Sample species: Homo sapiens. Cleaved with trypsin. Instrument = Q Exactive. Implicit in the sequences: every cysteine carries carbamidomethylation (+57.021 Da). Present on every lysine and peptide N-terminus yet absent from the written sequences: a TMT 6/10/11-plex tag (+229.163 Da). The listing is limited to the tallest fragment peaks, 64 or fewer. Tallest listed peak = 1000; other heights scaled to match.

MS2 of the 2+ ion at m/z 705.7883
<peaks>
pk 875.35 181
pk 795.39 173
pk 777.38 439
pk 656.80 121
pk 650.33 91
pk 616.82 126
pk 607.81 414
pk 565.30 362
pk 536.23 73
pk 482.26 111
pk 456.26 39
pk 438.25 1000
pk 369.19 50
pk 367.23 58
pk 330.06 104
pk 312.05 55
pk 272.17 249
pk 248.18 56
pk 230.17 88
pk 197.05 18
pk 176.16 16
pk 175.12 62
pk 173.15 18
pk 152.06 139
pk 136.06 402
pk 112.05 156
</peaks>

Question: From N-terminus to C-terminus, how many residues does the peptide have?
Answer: Number of residues: 9.

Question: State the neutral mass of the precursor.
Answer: 1409.562 Da, obtained as 2 × (m/z − 1.00728).

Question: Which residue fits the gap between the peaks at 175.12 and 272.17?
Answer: A gap of 97.05 fits proline (P), residue mass 97.05.

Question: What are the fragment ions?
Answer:
175.12 y1 +R
272.17 y2 +P
536.23 y4 +PS[+79.9663]
367.23 b1 +H
482.26 b2 +D
875.35 b5 +T[+79.9663]PD
438.25 y4-H3PO4
650.33 y6-H3PO4
565.30 b3-H3PO4
777.38 b5-H3PO4
656.80 precursor-H3PO4++
230.17 whole tag

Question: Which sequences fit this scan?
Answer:
1) HDT[+79.9663]PDPS[+79.9663]PR (0.99)

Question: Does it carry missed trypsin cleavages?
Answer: No missed sites.

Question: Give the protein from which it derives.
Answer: BUD13 homolog (BUD13, Q9BRD0), residues 145 to 153.

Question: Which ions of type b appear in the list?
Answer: b1, b2 and b5.

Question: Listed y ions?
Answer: y1, y2 and y4.